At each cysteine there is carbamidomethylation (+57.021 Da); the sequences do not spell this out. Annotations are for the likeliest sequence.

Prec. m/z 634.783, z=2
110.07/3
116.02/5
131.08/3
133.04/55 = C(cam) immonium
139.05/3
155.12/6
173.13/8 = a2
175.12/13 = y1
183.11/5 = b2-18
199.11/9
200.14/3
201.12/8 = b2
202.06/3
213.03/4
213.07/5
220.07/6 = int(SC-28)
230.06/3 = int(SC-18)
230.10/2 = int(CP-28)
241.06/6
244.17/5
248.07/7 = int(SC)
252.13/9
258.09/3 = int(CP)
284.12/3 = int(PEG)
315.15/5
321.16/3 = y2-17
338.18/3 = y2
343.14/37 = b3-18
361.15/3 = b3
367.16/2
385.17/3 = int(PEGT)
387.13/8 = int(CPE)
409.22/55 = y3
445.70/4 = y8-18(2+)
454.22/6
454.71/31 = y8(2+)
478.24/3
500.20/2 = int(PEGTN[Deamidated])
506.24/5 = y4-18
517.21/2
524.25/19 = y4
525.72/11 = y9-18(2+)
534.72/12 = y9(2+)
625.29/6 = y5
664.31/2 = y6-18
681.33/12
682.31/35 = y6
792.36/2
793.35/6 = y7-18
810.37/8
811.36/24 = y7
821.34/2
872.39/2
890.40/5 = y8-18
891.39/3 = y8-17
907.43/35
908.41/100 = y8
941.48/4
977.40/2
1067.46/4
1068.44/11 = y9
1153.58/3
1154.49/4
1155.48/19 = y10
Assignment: ISCPEGTN[Deamidated]AYR
Confidence: very high, 99%
Mods: deamidation on N8
Calculated mass: 1267.5503 Da
Bond coverage: 10 of 10
Measured neutral mass: 1267.551 Da
Order not shown by the fragments: none

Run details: The sample was prepared from Homo sapiens. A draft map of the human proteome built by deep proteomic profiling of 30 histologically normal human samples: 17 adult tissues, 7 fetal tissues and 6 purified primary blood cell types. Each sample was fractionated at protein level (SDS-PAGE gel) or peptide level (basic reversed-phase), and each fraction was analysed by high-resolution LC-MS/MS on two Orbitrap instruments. Sample conditions: clinical group: histologically normal; time: adult; material: pancreas; extract: basic reversed-phase peptide fractionation; method: basic reversed-phase fractionation, LTQ Orbitrap Elite; fraction: 22. The protein sample was treated with trypsin for digestion. How were the ions fragmented? By HCD.